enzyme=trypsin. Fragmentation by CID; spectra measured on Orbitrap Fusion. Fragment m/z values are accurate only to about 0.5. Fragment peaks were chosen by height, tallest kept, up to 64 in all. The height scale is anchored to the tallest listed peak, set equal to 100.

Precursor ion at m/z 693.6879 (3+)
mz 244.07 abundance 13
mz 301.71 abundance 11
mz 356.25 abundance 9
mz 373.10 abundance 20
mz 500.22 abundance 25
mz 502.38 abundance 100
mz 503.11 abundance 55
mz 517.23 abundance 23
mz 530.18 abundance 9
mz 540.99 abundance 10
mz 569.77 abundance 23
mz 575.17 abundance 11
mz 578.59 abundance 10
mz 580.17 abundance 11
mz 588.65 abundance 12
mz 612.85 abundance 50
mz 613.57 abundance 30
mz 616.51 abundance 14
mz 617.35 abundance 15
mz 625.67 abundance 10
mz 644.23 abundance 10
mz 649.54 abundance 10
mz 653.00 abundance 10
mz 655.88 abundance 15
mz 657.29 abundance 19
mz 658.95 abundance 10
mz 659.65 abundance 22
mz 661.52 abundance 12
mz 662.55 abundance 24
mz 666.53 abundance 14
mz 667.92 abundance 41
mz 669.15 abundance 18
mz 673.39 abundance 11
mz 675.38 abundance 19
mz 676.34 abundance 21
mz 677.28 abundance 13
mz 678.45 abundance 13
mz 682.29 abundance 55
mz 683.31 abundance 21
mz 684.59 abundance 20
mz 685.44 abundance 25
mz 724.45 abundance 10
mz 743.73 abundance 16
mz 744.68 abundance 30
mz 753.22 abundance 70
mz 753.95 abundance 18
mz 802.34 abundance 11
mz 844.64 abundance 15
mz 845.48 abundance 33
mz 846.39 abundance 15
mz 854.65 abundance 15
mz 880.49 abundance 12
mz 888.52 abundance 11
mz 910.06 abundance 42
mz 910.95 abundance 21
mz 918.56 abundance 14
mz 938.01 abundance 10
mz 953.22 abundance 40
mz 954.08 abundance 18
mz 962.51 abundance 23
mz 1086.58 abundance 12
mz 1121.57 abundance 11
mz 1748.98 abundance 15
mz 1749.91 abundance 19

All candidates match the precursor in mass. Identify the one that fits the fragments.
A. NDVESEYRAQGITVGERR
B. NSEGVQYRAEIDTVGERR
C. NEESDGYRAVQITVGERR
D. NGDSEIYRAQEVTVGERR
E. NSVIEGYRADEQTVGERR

C
The b and y ions that match come to 7 for A, 7 for B, 13 for C, 7 for D and 8 for E.

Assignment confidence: secure
Peak annotations:
y4	517.23
y12++	724.45
y13++	753.22
y13+++	502.38
y15+++	569.77
y16++	918.56
y16+++	612.85
y17+++	655.88
b2	244.07
b3	373.10
b5	575.17
b10	1121.57
b11++	625.67
b12++	682.29
b16	1748.98
b17++	953.22
y4-NH3	500.22
b9-H2O++ or b9-NH3++	503.11
y5 or b11-H2O++	616.51
b16 M+1	1749.91